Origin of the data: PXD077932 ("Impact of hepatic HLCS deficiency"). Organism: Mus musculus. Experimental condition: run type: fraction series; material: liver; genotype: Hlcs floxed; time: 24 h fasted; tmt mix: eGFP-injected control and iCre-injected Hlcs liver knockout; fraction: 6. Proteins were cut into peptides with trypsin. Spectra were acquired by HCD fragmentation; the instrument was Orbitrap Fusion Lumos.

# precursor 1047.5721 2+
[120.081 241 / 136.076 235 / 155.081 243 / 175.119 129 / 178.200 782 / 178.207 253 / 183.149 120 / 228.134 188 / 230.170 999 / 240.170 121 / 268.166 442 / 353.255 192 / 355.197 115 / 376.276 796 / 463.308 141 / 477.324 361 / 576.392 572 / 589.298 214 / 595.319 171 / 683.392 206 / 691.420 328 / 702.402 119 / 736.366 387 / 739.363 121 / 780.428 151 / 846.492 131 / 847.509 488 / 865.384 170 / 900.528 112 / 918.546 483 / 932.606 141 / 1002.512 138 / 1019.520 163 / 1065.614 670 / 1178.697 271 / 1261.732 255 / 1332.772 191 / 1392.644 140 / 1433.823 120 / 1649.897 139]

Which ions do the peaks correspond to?
376.28 y1 | 477.32 y2 | 576.39 y3 | 691.42 y4 | 847.51 y6 | 918.55 y7 | 1065.61 y8 | 1178.70 y9 | 268.17 b3 | 900.53 y7-H2O | 1261.73 y10-CH4SO | 1332.77 y11-CH4SO | 1433.82 y12-CH4SO | 1649.90 y14-CH4SO | 183.15 a2 | 240.17 a3 | 155.08 PG internal | 228.13 AGV internal | 355.20 PGIS internal | 120.08 Imm-F | 230.17 intact tag

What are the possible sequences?
LPGISETAM(ox)IFAGVDVTK(tmt), probability 0.98

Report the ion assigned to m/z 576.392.
m/z 576.392 corresponds to y3, i.e. the last 3 residues (VTK), charge 1+.

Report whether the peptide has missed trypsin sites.
None present.